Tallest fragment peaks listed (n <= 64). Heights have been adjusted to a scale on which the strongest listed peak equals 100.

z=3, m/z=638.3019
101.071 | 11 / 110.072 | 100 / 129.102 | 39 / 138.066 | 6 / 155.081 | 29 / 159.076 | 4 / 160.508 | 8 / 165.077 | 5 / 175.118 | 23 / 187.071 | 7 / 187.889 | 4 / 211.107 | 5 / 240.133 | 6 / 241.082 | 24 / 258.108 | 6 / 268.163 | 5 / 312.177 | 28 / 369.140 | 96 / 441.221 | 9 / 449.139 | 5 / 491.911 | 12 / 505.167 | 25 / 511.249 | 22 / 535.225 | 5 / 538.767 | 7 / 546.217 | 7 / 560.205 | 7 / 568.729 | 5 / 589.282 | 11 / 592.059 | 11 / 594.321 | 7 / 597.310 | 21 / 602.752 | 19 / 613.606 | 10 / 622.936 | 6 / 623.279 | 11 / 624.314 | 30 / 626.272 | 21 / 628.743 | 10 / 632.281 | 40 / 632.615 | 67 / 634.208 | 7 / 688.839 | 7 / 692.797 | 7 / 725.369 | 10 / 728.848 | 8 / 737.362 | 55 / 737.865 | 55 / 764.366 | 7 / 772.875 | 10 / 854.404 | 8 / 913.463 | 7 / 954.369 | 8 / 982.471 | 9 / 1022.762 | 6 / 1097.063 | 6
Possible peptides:
1) [Gln->pyro-Glu]-QEQAPEHKQEQGVEHR | 0.99
Modified residues: cyclisation to pyroglutamate on the N-terminus
Error: +0.8 ppm
Matched intensity: 52%
Backbone bonds with an ion: 12 of 15
Source protein: Acrosin-binding protein (ACRBP, Q8NEB7)
Residues: 189-204
Taxon: Homo sapiens
Labelled peaks: 110.072 [H immonium] | 369.140 [b3] | 737.865 [y12++ isotope] | 737.362 [y12++] | 624.314 [y10++] | 312.177 [y2] | 241.082 [b2] | 175.118 [y1] | 597.310 [y5] | 101.071 [Q immonium] | 772.875 [y13++] | 725.369 [y6] | 441.221 [y3] | 982.471 [y8] | 854.404 [y7] | 728.848 [y12-NH3++] | 688.839 [y11++] | 764.366 [y13-NH3++] | 258.108 [internal EQ]

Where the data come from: Derived from Homo sapiens. Sample conditions: material: ejaculated spermatozoa. Peptide fragmentation: HCD.